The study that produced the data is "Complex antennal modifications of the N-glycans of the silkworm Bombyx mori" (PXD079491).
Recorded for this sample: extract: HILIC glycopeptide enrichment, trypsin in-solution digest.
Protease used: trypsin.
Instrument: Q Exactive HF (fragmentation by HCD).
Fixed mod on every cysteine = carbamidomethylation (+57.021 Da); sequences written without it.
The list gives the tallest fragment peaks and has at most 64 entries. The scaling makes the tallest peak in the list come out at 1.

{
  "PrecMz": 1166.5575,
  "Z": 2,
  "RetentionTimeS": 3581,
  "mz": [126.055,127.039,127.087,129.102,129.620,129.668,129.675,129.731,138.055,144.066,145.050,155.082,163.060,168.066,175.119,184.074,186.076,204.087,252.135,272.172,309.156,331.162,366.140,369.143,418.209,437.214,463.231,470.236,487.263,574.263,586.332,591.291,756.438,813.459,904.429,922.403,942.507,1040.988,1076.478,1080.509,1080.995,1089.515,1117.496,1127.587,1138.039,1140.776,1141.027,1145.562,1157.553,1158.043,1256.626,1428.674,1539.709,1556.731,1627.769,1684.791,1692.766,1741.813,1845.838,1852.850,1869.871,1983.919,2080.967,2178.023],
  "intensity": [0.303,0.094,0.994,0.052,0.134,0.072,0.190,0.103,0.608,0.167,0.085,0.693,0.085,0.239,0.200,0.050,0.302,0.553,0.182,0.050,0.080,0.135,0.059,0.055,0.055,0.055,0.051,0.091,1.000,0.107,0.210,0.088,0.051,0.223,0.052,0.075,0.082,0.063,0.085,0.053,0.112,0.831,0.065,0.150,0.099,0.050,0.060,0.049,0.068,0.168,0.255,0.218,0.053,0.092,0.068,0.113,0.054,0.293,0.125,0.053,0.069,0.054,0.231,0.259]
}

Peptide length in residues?
Residues: 24.

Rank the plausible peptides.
{"GPPPNQGGAQGDEGQEGGIVPSQR": 0.99}

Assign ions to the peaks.
127.09	a(2)
155.08	b(2)
175.12	y(1)
252.14	b(3)
309.16	internal PPN
437.21	internal PPNQ
463.23	b(5)
470.24	y(4)-NH3
487.26	y(4)
574.26	b(6)-NH3
586.33	y(5)
591.29	b(6)
756.44	y(7)
813.46	y(8)
904.43	b(10)
942.51	y(9)
1040.99	y(21)^2+
1076.48	b(12)
1080.51	y(22)-H2O^2+
1081.00	y(22)-NH3^2+
1089.52	y(22)^2+
1127.59	y(11)
1138.04	y(23)^2+
1157.55	precursor-H2O^2+
1158.04	precursor-NH3^2+
1256.63	y(12)
1428.67	y(14)
1539.71	y(15)-NH3
1556.73	y(15)
1627.77	y(16)
1684.79	y(17)
1741.81	y(18)
1845.84	b(20)
1852.85	y(19)-NH3
1869.87	y(19)
1983.92	y(20)
2080.97	y(21)
2178.02	y(22)